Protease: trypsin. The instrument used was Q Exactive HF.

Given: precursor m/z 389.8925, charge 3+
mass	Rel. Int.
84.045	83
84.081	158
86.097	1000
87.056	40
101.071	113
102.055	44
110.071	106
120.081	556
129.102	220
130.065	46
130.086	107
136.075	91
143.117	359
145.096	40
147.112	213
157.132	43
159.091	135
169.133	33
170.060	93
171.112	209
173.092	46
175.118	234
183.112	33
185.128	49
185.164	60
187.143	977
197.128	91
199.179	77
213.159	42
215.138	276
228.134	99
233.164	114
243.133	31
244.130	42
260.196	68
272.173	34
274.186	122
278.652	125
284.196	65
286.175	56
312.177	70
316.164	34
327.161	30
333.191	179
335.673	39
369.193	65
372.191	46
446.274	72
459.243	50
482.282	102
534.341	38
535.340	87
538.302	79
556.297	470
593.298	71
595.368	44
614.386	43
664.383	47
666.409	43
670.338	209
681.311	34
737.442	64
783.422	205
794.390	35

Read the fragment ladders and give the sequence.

Taking the precursor at m/z 389.8925 with its charge of 3+, we get a neutral mass of 1166.656 Da.

y ladder from the C-terminus, baseline water + proton = 19.018:
y1 175.118: +156.100 = R
y2 312.177: +137.059 = H
y3 459.243: +147.066 = F
y4 556.297: +97.054 = P
y5 670.338: +114.041 = N
y6 783.422: +113.084 = L/I
Interval from the last y ion to the full peptide (MH+): 384.24 = an open gap

Take a proton (1.007) as the start and read the b series from the N-terminus:
b2 215.138: +214.131 = a gap that fits L/I + T (order open)
b3 286.175: +71.037 = A

Joining the ladders at b 286.175 and y 783.422: 99.07 = V

Combined: (214.131 Da)AVLNPFHR. These steps give only the mass of each gap. Mass does not tell L from I, so L stands for either.

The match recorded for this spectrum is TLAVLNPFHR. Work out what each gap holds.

TL weighs 214.132, for the gap of 214.131.
Its calculated mass is 1166.656 Da, and the precursor gives 1166.656.

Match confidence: 99%
Fragment matches:
* 86.10 = imm L/I
* 87.06 = imm N
* 110.07 = imm H
* 120.08 = imm F
* 143.12 = int AV-CO
* 157.13 = int LA-CO
* 171.11 = int AV
* 175.12 = y1
* 185.13 = int LA
* 185.16 = int VL-CO
* 187.14 = a2
* 197.13 = b2-H2O
* 213.16 = int VL
* 215.14 = b2
* 228.13 = int LN
* 278.65 = y4^2
* 284.20 = int LAV
* 286.18 = b3
* 312.18 = y2
* 327.16 = y5-NH3^2
* 335.67 = y5^2
* 459.24 = y3
* 556.30 = y4
* 670.34 = y5
* 783.42 = y6